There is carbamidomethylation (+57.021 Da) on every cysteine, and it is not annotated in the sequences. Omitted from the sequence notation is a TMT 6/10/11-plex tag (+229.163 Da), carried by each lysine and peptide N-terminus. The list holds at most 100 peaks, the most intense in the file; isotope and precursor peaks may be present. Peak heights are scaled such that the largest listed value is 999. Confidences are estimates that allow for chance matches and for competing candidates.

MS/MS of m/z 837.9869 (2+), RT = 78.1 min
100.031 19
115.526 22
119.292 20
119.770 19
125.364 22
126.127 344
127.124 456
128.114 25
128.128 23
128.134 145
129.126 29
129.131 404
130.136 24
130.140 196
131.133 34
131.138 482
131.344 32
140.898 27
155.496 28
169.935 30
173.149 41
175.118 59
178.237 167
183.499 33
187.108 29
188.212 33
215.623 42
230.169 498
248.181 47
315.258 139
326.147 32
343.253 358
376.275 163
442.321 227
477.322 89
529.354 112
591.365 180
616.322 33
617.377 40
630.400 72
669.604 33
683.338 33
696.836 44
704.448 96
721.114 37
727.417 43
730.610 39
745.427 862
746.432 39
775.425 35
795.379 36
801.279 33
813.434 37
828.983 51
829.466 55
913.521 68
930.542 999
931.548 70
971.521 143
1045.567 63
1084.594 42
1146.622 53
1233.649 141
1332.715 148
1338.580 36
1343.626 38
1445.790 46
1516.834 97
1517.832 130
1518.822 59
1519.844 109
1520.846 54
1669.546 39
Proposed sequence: LVSTDPEINTK
Confidence in the match: 0.99
Other possibilities: none
PTMs: only the fixed ones | Mass error: -0.8 ppm | Matched intensity: 80% | Organism: Felis catus | Measured neutral mass: 1673.959 Da | Order taken from the database: P6-E7
Peak labels: reporter ion at 126.127 | reporter ion at 127.124 | reporter ion at 128.128 | reporter ion at 128.134 | reporter ion at 129.126 | reporter ion at 129.131 | reporter ion at 130.136 | reporter ion at 130.140 | reporter ion at 131.133 | reporter ion at 131.138 | internal VS at 187.108 | cleaved tag at 230.169 | a(1) at 315.258 | b(1) at 343.253 | y(1) at 376.275 | b(2) at 442.321 | y(2) at 477.322 | b(3) at 529.354 | y(3) at 591.365 | b(4) at 630.400 | y(4) at 704.448 | b(5)-H2O at 727.417 | b(5) at 745.427 | b(5) M+1 at 746.432 | precursor-H2O²⁺ at 828.983 | precursor-NH3²⁺ at 829.466 | y(6)-NH3 at 913.521 | y(6) at 930.542 | y(6) M+1 at 931.548 | b(7) at 971.521 | y(7) at 1045.567 | y(8) at 1146.622 | y(9) at 1233.649 | y(10) at 1332.715

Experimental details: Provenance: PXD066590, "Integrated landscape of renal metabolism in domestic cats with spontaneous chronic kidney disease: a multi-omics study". The origin of the sample is Felis catus. The study profiles metabolic reprogramming in the kidneys of domestic cats with spontaneous chronic kidney disease, comparing healthy controls, early-stage (IRIS 1/2) and late-stage (IRIS 3/4) CKD. Renal cortex and medulla proteomes were measured with TMT 6-plex multiplexing, with pooled reference channels in every set, alongside serum metabolomics and tissue RNA-seq. Sample conditions: material: kidney cortex. The digesting enzyme was trypsin. The measurements were made on Orbitrap Fusion Lumos.